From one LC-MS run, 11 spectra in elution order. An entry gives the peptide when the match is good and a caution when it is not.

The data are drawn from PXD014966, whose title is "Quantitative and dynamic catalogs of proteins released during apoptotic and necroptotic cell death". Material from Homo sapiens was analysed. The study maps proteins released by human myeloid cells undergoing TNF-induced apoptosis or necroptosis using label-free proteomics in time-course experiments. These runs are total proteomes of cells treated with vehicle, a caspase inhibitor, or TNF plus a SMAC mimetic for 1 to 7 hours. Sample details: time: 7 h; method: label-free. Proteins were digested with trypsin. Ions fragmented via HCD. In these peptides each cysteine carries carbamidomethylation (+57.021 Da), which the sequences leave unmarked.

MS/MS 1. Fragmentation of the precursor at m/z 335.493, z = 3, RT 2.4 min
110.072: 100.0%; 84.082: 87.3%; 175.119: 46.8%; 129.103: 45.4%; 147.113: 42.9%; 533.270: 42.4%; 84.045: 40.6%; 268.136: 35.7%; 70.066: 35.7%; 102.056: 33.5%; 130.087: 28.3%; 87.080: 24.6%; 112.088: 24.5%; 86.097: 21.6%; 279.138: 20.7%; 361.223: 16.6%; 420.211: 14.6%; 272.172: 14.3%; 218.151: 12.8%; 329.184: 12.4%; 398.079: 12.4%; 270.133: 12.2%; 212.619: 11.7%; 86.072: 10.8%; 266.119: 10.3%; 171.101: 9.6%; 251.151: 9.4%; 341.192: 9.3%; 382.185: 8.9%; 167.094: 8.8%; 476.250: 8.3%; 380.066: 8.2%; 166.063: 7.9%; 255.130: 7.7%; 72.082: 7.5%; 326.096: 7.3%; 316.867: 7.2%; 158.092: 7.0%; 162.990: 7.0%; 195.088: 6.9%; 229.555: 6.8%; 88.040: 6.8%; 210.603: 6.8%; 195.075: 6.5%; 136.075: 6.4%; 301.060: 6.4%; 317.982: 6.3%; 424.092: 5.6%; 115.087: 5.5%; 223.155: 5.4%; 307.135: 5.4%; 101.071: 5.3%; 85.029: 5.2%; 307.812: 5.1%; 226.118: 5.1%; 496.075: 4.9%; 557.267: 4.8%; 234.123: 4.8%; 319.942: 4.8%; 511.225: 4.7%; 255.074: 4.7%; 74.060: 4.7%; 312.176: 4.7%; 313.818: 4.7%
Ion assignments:
y1: 147.113
y1^2: 74.060
y2: 218.151
y1-H2O: 129.103
y1-NH3: 130.087
y3-H2O: 329.184
b2-H2O: 268.136
b3-H2O: 382.185
b4-H2O: 511.225
a1: 102.056
E-H2O immonium: 84.045
K-NH3 immonium: 84.082
R-NH3 immonium: 112.088
Call: ERNEEEAK 0.75

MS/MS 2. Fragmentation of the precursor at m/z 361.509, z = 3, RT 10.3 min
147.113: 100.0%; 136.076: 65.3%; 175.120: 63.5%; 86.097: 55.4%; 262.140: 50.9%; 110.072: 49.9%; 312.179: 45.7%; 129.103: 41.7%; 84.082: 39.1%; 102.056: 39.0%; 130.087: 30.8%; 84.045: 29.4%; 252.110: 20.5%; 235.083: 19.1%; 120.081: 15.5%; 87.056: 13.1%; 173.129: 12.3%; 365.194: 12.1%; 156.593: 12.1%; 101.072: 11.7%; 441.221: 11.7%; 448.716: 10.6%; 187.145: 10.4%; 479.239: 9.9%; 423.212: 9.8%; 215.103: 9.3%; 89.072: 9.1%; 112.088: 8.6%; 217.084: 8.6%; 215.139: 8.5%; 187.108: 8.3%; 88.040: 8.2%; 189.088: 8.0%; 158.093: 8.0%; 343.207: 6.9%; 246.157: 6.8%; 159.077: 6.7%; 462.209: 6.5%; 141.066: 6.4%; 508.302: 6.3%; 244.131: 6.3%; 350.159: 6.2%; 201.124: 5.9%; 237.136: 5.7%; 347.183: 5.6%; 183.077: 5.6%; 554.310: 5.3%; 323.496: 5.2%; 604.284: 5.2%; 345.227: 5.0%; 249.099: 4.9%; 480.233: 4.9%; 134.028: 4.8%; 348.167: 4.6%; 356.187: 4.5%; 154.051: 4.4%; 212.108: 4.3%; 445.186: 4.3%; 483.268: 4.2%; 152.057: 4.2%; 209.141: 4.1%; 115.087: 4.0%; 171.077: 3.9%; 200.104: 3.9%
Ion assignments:
y1: 175.120
y2: 312.179
y2^2: 156.593
y3: 441.221
y4: 604.284
y7^3: 323.496
b2: 252.110
b3: 365.194
b4: 479.239
y1-NH3: 158.093
y3-H2O: 423.212
y3-H2O^2: 212.108
b2-NH3: 235.083
b3-H2O: 347.183
b3-NH3: 348.167
b4-NH3: 462.209
a1: 87.056
E-H2O immonium: 84.045
L/I immonium: 86.097
E immonium: 102.056
H immonium: 110.072
R-NH3 immonium: 112.088
Y immonium: 136.076
Call: NHLNYEHR 0.99
Calculated mass: 1081.5053 Da; Cleavages seen: 7 of 7; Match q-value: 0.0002; Protein's organism: Homo sapiens

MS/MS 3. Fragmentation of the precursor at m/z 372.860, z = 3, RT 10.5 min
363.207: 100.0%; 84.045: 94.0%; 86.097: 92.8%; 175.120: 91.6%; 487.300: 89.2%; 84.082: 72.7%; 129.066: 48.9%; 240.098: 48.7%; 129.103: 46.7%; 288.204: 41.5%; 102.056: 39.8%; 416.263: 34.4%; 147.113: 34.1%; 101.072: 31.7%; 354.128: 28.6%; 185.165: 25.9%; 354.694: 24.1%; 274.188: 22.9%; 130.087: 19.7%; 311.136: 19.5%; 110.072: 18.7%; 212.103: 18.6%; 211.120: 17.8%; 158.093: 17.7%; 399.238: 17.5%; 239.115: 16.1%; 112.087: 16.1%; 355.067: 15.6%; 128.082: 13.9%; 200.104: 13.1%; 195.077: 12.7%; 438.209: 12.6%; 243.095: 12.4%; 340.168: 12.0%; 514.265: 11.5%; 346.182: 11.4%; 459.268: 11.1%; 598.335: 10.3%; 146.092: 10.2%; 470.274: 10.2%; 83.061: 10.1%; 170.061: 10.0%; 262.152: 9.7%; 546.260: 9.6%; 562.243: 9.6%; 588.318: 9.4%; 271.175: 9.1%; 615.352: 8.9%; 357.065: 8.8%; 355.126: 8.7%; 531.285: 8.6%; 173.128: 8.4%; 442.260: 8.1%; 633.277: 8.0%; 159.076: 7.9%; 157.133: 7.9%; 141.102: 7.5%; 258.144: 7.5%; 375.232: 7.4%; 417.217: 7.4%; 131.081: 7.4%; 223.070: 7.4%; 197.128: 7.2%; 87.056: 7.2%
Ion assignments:
y1: 175.120
y3: 417.217
y4: 546.260
b4: 442.260
y1-NH3: 158.093
E-H2O immonium: 84.045
K-NH3 immonium: 84.082
L/I immonium: 86.097
N immonium: 87.056
Q immonium: 101.072
E immonium: 102.056
R-NH3 immonium: 112.087
Call: KAELEENQR 0.75

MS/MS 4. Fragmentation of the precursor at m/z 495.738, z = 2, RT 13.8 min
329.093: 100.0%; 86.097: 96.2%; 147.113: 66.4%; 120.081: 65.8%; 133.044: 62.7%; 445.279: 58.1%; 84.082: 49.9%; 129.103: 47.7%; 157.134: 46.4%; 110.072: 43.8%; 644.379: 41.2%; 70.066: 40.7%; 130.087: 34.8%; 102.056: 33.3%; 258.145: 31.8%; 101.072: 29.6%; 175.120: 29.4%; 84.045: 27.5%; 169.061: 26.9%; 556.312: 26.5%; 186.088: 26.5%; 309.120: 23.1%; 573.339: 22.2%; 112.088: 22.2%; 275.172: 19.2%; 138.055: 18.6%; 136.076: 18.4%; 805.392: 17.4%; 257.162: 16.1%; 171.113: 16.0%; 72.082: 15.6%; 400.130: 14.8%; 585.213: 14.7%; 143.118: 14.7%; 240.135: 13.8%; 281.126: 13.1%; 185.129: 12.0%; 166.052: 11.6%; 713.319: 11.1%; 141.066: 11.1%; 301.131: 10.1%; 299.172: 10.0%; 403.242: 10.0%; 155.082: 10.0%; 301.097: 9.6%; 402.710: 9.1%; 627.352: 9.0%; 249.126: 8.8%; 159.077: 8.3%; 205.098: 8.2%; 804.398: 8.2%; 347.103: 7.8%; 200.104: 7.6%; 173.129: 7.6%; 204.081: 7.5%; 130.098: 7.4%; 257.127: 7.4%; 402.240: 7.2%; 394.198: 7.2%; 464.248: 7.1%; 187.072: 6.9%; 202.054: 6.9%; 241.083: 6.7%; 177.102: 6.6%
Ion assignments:
y1: 147.113
y2: 275.172
y4: 445.279
y5: 573.339
y6: 644.379
y7: 804.398
y7^2: 402.710
b2: 187.072
b3: 347.103
y1-H2O: 129.103
y1-NH3: 130.087
y2-H2O: 257.162
y2-NH3: 258.145
y5-NH3: 556.312
y6-NH3: 627.352
y7-NH3^2: 394.198
b2-H2O: 169.061
b3-H2O: 329.093
b4-H2O: 400.130
b6-H2O: 585.213
a1: 102.056
a2: 159.077
internal-GL-CO: 143.118
internal-GL: 171.113
internal-QG: 186.088
internal-AQ: 200.104
internal-AQG: 257.127
internal-QGL: 299.172
E-H2O immonium: 84.045
K-NH3 immonium: 84.082
L/I immonium: 86.097
Q immonium: 101.072
C(cam) immonium: 133.044
Call: EGCAQGLQK 0.99
Calculated mass: 989.4600 Da; Cleavages seen: 6 of 8; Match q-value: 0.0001; Protein's organism: Homo sapiens

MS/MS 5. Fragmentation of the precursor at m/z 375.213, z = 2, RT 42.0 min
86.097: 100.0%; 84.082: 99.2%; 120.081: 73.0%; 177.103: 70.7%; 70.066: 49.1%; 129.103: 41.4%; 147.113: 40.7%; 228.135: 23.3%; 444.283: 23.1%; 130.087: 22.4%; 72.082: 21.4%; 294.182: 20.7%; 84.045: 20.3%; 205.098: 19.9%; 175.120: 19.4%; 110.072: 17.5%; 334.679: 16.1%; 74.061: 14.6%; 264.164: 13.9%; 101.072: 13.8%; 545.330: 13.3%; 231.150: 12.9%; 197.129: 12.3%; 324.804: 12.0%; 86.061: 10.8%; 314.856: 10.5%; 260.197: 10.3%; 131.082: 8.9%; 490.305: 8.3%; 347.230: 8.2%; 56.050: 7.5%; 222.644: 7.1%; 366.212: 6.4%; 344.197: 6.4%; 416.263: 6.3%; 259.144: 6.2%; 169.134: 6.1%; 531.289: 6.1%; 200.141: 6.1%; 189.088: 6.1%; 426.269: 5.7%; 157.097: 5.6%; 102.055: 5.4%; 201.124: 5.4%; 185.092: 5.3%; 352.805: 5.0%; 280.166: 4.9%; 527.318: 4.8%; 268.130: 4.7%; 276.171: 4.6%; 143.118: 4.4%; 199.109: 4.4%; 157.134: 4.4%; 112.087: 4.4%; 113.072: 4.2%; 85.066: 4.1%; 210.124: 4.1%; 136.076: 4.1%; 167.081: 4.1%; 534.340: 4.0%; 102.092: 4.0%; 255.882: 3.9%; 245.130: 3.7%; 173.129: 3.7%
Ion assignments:
y1: 147.113
y2: 260.197
y3: 347.230
y4: 444.283
y4^2: 222.644
y5: 545.330
b2: 205.098
y1-H2O: 129.103
y1-NH3: 130.087
y4-H2O: 426.269
y5-H2O: 527.318
y5-H2O^2: 264.164
a2: 177.103
prec-H2O^2: 366.212
internal-PS-CO: 157.097
internal-PS-H2O: 167.081
internal-SL-CO: 173.129
internal-PS: 185.092
internal-TP: 199.109
internal-SL: 201.124
P immonium: 70.066
T immonium: 74.061
K-NH3 immonium: 84.082
L/I immonium: 86.097
F immonium: 120.081
Call: GFTPSLK 0.99
Calculated mass: 748.4119 Da; Cleavages seen: 5 of 6; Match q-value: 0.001; Protein's organism: Homo sapiens

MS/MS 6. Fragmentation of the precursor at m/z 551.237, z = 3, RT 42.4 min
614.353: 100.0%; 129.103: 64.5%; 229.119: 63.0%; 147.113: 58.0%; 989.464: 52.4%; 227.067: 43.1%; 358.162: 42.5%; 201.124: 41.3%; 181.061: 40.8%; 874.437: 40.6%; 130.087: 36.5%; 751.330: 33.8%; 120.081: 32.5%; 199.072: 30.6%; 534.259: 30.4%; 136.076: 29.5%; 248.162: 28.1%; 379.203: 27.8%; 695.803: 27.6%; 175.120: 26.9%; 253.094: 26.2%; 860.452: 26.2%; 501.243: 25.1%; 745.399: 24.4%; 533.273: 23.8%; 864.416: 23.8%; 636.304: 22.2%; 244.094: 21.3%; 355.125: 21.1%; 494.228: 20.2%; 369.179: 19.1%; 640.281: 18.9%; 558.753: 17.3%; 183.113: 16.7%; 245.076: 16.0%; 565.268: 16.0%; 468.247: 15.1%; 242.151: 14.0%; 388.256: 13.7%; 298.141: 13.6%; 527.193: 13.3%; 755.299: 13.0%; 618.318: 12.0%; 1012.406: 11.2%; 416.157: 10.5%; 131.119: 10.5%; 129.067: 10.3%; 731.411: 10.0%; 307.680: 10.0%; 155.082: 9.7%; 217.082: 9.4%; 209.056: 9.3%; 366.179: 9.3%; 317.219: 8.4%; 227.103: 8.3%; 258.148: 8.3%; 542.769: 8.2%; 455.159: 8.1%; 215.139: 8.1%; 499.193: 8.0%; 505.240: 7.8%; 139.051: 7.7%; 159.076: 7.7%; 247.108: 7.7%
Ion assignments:
y1: 147.113
y2: 248.162
y3: 379.203
y4: 494.228
y5: 565.268
y6: 636.304
y7: 751.330
y8: 864.416
y9^2: 501.243
y10^2: 558.753
y11^2: 640.281
b2: 245.076
y1-H2O: 129.103
y1-NH3: 130.087
y12-NH3^2: 695.803
b2-H2O: 227.067
b3-H2O: 355.125
a2: 217.082
internal-DHL: 366.179
internal-YDH: 416.157
Y immonium: 136.076
Call: EDQYDHLDAADMTK 0.99
Calculated mass: 1650.6832 Da; Cleavages seen: 12 of 13; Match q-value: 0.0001; Protein's organism: Homo sapiens
Likely co-fragmented peptide: IDEMPEAAVK (2+, m/z 551.78): b2 229.119, y3 317.219, b3 358.162, y4 388.256, y6 614.353, y8 874.437, y9 989.464

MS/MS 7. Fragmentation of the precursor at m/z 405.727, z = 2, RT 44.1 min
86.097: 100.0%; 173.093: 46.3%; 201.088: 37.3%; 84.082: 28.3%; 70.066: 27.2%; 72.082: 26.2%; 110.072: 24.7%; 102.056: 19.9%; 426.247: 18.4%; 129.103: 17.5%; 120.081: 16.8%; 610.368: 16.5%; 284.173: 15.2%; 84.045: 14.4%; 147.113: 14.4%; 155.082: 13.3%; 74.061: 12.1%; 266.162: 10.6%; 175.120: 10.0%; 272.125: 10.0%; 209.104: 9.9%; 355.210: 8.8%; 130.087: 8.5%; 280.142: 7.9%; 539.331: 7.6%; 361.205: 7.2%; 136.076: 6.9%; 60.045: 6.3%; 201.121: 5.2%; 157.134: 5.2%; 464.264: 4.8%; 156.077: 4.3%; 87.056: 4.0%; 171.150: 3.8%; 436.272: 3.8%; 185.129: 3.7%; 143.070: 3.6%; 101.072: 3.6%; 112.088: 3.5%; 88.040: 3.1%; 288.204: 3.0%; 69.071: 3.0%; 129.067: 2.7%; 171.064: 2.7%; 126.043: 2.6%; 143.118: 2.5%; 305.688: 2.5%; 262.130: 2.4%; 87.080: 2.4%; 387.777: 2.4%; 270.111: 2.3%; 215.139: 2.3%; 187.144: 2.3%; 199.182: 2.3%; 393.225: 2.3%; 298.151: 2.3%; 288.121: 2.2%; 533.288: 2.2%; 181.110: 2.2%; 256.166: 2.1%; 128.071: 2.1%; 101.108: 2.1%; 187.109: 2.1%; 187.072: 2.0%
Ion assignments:
y1: 147.113
y2: 284.173
y5: 539.331
y6: 610.368
y6^2: 305.688
b2: 201.088
b3: 272.125
y1-H2O: 129.103
y1-NH3: 130.087
y2-H2O: 266.162
y7-H2O^2: 361.205
a2: 173.093
internal-VGV: 256.166
internal-VGVH: 393.225
V immonium: 72.082
E-H2O immonium: 84.045
K-NH3 immonium: 84.082
K immonium: 101.108
E immonium: 102.056
H immonium: 110.072
Call: AEAVGVHK 0.80

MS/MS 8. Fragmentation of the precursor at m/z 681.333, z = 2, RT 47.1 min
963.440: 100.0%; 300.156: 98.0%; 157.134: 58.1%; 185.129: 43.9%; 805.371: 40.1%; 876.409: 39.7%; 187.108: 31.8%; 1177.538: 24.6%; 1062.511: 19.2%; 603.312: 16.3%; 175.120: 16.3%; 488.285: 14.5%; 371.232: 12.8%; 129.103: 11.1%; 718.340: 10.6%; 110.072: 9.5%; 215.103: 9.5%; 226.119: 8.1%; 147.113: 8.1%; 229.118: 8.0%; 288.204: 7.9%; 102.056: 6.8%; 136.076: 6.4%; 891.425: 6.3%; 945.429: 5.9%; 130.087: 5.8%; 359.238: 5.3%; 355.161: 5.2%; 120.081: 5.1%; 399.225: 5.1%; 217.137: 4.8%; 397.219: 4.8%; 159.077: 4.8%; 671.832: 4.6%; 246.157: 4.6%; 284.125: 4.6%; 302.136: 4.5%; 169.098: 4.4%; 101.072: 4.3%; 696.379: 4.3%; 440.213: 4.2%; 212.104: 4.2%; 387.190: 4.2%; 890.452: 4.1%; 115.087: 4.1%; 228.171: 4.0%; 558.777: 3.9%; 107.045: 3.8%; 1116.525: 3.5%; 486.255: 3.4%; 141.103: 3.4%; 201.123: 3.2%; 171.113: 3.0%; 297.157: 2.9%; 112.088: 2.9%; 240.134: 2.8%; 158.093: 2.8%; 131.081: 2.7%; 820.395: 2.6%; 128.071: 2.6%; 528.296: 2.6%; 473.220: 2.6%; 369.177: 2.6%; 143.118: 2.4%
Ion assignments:
y1: 175.120
y2: 246.157
y3: 359.238
y4: 488.285
y5: 603.312
y6: 718.340
y7: 805.371
y8: 876.409
y9: 963.440
y10: 1062.511
y11: 1177.538
b2: 185.129
b3: 300.156
b4: 399.225
b5: 486.255
y1-NH3: 158.093
y9-H2O: 945.429
y9-H2O^2: 473.220
a2: 157.134
a4: 371.232
internal-SA-CO: 131.081
internal-SA: 159.077
internal-VS-H2O: 169.098
internal-VS: 187.108
internal-LD-CO: 201.123
internal-DV: 215.103
internal-LD: 229.118
internal-DVS-H2O: 284.125
internal-DVS: 302.136
E immonium: 102.056
R-NH3 immonium: 112.088
Call: ALDVSASDDEIAR 0.99
Calculated mass: 1360.6470 Da; Cleavages seen: 11 of 12; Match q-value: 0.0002; Protein's organism: Homo sapiens

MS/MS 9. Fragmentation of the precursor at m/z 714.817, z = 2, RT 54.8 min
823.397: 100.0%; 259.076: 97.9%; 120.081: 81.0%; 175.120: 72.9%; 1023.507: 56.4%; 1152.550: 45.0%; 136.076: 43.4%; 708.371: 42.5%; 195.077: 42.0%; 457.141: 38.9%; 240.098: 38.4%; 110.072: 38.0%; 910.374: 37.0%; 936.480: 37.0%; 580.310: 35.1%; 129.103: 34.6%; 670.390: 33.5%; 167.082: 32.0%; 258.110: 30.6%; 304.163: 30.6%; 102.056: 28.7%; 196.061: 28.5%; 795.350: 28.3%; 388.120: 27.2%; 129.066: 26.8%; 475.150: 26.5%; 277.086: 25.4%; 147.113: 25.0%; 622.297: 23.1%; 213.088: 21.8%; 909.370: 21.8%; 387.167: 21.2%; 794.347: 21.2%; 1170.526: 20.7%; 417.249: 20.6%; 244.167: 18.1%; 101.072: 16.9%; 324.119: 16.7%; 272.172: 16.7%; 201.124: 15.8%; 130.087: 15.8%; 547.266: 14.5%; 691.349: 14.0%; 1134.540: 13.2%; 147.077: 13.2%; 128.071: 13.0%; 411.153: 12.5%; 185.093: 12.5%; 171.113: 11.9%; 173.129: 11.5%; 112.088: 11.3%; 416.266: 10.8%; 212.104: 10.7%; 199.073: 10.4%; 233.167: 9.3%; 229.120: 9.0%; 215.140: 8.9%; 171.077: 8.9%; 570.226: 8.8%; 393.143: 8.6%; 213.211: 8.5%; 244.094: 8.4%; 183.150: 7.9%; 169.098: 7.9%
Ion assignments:
y1: 175.120
y2: 304.163
y3: 417.249
y4: 580.310
y5: 708.371
y6: 823.397
y7: 936.480
y8: 1023.507
y9: 1152.550
b2: 277.086
y5-NH3: 691.349
y9-H2O: 1134.540
b2-CH4SO: 213.088
b2-H2O: 259.076
b3-H2O: 388.120
b4-H2O: 475.150
a1: 102.056
internal-SI-CO: 173.129
internal-SI: 201.124
internal-ID: 229.120
internal-DQ: 244.094
Q immonium: 101.072
R-NH3 immonium: 112.088
Y immonium: 136.076
Call: EM(ox)ESIDQYIER 0.99
Calculated mass: 1427.6239 Da; Cleavages seen: 9 of 10; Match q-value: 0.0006; Protein's organism: Homo sapiens

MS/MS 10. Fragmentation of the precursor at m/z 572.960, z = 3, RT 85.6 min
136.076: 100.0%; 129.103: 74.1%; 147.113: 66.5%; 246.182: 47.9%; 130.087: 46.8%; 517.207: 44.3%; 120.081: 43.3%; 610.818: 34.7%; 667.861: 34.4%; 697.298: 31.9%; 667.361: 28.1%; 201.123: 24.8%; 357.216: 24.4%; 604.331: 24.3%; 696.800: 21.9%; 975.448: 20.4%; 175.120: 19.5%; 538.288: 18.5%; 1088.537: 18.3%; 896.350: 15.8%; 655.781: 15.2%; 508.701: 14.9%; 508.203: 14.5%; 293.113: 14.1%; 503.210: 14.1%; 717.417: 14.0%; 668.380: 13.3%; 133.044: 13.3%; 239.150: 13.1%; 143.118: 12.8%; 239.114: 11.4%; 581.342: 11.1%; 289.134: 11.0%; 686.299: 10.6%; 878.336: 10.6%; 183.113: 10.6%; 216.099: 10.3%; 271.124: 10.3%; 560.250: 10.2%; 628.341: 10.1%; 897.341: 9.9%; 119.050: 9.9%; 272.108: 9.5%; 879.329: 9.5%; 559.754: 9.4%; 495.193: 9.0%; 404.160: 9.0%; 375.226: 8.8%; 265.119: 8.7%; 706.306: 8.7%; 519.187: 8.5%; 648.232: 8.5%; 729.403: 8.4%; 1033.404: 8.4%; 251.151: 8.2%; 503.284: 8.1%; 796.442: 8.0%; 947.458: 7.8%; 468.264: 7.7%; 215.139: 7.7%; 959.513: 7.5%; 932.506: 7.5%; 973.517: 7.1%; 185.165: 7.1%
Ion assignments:
y1: 147.113
y5: 503.284
y6: 604.331
y7: 717.417
y9: 932.506
b6: 686.299
y1-H2O: 129.103
y1-NH3: 130.087
y2-NH3: 201.123
a2: 216.099
Call: QDLEAEVSQLTGEVAK 0.90
Calculated mass: 1715.8578 Da; Cleavages seen: 6 of 15; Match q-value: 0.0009; Protein's organism: Homo sapiens

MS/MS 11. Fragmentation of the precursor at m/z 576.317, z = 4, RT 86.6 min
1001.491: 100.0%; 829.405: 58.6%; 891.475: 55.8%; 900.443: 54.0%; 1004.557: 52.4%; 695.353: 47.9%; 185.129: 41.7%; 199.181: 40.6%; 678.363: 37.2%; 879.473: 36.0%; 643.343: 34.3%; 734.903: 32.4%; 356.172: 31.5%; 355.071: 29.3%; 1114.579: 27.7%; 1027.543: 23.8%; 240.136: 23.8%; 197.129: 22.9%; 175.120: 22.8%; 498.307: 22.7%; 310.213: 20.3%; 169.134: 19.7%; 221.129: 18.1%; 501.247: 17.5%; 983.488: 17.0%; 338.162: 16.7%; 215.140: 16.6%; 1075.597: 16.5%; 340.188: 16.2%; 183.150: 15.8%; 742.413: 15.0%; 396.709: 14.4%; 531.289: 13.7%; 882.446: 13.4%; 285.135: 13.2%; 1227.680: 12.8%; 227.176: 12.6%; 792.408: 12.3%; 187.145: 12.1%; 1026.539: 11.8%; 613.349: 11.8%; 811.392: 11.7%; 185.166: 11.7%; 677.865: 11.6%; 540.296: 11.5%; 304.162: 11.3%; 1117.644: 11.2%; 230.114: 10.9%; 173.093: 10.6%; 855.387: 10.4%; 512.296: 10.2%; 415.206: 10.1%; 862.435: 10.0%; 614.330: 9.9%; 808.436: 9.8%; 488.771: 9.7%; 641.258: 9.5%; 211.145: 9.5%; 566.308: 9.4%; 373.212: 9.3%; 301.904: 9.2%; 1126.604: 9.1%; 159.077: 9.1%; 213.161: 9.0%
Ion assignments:
y4: 498.307
y7: 829.405
y7^2: 415.206
y8: 900.443
y9: 1001.491
y9^2: 501.247
y10: 1114.579
y11: 1227.680
y11^2: 614.330
b2: 185.129
b5: 540.296
b8: 879.473
b9^2: 488.771
b10: 1075.597
y7-H2O: 811.392
y8-H2O: 882.446
y9-H2O: 983.488
a5: 512.296
internal-PVL: 310.213
internal-PIE: 340.188
internal-AFH: 356.172
internal-ITAS: 373.212
Call: ALAFHPIEPVLITASEDHTLK 0.99
Calculated mass: 2301.2369 Da; Cleavages seen: 10 of 20; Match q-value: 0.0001; Protein's organism: Homo sapiens